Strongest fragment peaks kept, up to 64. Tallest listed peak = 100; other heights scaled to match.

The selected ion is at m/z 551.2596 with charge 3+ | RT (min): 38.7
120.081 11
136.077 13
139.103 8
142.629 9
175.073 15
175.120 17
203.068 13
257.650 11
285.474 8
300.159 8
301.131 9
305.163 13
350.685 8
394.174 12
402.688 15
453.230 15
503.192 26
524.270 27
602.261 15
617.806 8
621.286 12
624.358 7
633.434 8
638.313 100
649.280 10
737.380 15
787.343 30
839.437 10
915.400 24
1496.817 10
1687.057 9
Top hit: SDYHVGQQVNAMFR (99%)
Mods: none
Chemical formula: C71H106N22O22S
Monoisotopic mass: 1650.7573 Da
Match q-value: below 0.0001
Protein match: Cleavage and polyadenylation specificity factor subunit 1 (LOC113499249, A0A7E5W4M1)
Observed mass: 1650.757 Da
Explained peaks: 638.313 is y5 | 787.343 is b7 | 524.270 is y4 | 503.192 is b4 | 915.400 is b8 | 175.120 is y1 | 737.380 is y6 | 453.230 is y3 | 602.261 is b5 | 175.073 is a2 | 203.068 is b2 | 305.163 is y2-NH3 | 136.077 is Imm-Y | 621.286 is y5-NH3 | 394.174 is b7^2 | 120.081 is Imm-F | 301.131 is int(YH)

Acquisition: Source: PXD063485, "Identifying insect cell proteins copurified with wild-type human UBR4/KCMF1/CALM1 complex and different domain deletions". The sample was obtained from Trichoplusia ni. Experimental condition: strain: High Five cells; material: purified recombinant human UBR4/KCMF1/CALM1 complex with copurified insect proteins; extract: HisTrap affinity and size-exclusion purification. Enzyme: trypsin. The peptide ions were fragmented by HCD; the mass spectrometer was Orbitrap Exploris 480.